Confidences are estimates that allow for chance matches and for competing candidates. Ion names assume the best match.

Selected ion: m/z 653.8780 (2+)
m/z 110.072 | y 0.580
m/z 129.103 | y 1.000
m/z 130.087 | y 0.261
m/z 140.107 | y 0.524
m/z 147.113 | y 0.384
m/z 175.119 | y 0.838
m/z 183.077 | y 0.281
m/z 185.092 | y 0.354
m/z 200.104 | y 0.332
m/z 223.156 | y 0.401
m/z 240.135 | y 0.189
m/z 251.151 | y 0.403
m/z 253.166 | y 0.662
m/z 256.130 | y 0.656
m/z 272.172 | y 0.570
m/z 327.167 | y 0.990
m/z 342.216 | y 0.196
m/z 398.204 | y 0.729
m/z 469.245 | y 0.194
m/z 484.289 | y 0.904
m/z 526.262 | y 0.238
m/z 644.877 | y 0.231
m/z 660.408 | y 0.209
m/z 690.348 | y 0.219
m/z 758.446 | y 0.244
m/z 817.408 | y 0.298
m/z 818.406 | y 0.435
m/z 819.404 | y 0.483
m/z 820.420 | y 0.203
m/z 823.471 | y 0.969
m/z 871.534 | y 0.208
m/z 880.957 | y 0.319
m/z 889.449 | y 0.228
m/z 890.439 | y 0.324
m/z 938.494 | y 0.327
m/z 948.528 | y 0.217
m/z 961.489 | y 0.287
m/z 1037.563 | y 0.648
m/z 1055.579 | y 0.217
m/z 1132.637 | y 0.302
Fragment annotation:
- y1, 175.119
- b2-NH3, 253.166
- y2-NH3, 342.216
- b4, 484.289
- p-H2O²⁺, 644.877
- y5, 660.408
- y6, 823.471
- y7, 938.494
- b8, 948.528
- y8, 1037.563
- b9, 1132.637
Rank 1: IRVDYSITK[Propionyl]R
Chance of being right: 90%
Molecular formula: C58H99N17O17; Theoretical neutral mass: 1305.7405 Da; Precursor error: +0.7 ppm; Intensity explained: 32%; Cleavages seen: 6 of 9; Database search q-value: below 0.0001

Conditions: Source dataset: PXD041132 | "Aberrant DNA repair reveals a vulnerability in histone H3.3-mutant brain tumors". Derived from Homo sapiens. Recorded for this sample: strain: U2OS; material: cells (histone gel bands from total extract). Protein digestion was performed with trypsin. Recorded with HCD fragmentation (instrument: Q Exactive HF).